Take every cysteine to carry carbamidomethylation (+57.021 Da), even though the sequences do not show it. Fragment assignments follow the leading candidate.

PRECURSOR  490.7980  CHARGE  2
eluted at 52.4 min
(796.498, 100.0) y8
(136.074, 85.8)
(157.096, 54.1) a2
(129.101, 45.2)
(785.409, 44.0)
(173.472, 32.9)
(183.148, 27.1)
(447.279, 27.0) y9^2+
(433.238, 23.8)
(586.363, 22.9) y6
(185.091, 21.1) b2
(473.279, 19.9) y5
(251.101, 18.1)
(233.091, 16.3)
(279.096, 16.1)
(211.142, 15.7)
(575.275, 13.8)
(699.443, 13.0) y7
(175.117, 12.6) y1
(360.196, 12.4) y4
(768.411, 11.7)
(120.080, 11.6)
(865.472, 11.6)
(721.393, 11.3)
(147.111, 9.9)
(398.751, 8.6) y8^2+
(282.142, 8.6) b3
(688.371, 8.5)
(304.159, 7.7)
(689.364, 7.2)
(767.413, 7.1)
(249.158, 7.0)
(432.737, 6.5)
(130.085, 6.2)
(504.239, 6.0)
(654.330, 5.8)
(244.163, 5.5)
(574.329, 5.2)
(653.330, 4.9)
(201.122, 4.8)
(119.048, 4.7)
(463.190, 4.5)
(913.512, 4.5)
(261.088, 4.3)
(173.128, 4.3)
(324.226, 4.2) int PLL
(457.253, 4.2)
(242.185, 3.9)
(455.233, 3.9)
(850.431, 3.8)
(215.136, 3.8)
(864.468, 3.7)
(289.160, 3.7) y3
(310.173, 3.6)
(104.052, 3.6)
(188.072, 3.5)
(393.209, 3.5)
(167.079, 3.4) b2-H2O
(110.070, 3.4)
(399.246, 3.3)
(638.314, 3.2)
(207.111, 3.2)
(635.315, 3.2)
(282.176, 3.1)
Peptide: SPPLLIAGGR
Posterior probability: 99%
Not ruled out: n/a
Chemical formula: C44H77N13O12 | Explained intensity: 36% | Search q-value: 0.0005 | Order not shown by the fragments: none

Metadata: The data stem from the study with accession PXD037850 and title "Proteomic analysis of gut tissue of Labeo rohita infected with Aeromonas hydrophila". The origin of the sample is Labeo rohita. Experimental condition: material: intestine tissue; treatment: vehicle (PBS injection); time: 48 hours post infection. enzyme=trypsin. Acquired on Orbitrap Fusion with HCD.